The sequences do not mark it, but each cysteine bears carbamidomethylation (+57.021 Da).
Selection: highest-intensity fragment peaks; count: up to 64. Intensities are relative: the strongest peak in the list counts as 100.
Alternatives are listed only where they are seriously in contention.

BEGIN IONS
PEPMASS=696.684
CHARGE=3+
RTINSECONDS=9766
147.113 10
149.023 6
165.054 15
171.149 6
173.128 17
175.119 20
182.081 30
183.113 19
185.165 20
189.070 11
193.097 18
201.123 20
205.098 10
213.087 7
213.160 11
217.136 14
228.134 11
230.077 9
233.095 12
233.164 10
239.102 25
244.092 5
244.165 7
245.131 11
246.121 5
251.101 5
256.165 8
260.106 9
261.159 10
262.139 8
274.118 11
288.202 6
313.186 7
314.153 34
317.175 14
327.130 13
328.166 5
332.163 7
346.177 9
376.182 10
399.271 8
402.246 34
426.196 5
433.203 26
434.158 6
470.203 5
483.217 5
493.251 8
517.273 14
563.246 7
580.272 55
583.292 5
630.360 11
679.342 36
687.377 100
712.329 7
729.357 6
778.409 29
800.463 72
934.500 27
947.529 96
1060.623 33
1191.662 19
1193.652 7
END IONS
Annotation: y1 at 147.113, b2 at 189.070, internal-VGV at 256.165, b3 at 260.106, y2 at 262.139, internal-PDN at 327.130, y3 at 376.182, internal-PDNV at 426.196, y4 at 433.203, b5-17 at 470.203, internal-PDNVG at 483.217, y5-17 at 563.246, y5 at 580.272, b6-17 at 583.292, y6 at 679.342, b7-17 at 712.329, b7 at 729.357, y7 at 778.409, y9 at 934.500
Candidate sequences: {"GMALNLEPDNVGVVVFGNDK": "99%"}
Elemental formula: C91H146N24O30S
Calculated monoisotopic mass: 2087.0357 Da
Matched intensity: 25%
Bond coverage: 11 of 19
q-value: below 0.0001
Protein's organism: Schistosoma mansoni
Neutral mass: 2087.030 Da
Order not shown by the fragments: G1-M2, L4-E7, P8-V11, G12-V13

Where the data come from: The sample was sourced from Schistosoma mansoni. For digestion, trypsin was used.